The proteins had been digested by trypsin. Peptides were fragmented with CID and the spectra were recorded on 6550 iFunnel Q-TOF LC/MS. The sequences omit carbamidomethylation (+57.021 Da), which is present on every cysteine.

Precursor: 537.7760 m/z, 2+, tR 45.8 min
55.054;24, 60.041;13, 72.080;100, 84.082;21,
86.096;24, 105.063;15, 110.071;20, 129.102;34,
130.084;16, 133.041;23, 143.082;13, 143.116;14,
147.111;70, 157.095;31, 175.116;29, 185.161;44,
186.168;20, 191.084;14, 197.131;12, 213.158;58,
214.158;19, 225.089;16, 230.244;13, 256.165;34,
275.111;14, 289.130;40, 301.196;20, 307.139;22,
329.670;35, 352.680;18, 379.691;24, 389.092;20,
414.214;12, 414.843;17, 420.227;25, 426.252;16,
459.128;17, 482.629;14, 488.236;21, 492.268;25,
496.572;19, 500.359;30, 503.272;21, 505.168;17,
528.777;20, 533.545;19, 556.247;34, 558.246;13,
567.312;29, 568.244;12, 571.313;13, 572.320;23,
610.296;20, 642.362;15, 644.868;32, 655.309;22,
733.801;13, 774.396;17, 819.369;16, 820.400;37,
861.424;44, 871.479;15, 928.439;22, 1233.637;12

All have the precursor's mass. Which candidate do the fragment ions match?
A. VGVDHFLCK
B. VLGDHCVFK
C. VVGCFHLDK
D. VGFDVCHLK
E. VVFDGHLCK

A, i.e. VGVDHFLCK.

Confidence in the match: 0.99
Assigned peaks:
ion	m/z
immonium V	72.080
immonium L/I	86.096
immonium H	110.071
a2+	129.102
y1-NH3+	130.084
immonium C(cam)	133.041
y1+	147.111
b2+	157.095
b3+	256.165
y2-H2O+	289.130
y2+	307.139
y5++	352.680
y3+	420.227
y8++	488.236
parent-H2O++	528.777
internal HFLC	558.246
b6+	655.309
y6+	819.369
b8+	928.439